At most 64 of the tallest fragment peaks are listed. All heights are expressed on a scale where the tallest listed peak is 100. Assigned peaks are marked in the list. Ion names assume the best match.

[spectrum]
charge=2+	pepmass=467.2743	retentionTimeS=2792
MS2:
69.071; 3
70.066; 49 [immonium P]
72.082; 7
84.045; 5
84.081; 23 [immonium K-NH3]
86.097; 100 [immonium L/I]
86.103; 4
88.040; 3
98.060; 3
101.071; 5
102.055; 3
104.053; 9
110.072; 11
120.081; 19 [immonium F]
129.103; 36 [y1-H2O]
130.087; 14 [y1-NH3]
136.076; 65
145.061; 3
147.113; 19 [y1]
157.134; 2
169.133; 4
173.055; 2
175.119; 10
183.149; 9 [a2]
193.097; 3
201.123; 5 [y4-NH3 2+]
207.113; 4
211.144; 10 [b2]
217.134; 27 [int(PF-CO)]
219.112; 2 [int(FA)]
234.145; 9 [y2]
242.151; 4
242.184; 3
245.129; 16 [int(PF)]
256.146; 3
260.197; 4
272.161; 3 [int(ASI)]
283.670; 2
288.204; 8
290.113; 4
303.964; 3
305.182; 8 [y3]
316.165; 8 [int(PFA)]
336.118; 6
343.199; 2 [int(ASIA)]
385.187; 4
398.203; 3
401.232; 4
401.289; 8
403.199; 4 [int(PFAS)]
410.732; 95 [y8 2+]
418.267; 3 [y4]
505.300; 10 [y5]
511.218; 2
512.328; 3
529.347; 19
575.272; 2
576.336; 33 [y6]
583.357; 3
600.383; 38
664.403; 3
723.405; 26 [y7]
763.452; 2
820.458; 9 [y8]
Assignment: IPFASIASK (99%)
PTMs: none
Matched intensity: 66%
Species: Mus musculus
Residues whose order the peaks leave open: none
Likely also present: DGYAQILR/2 at m/z 468.25, with 173.06 [b2]; 175.12 [y1]; 288.20 [y2]; 336.12 [b3]; 401.29 [y3]; 529.35 [y4]; 600.38 [y5]; 763.45 [y6]

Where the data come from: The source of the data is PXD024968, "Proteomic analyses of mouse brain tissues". In terms of species, the sample is from Mus musculus. Digestion protease: trypsin. The mass spectrometer used was Q Exactive HF, with HCD as the fragmentation method.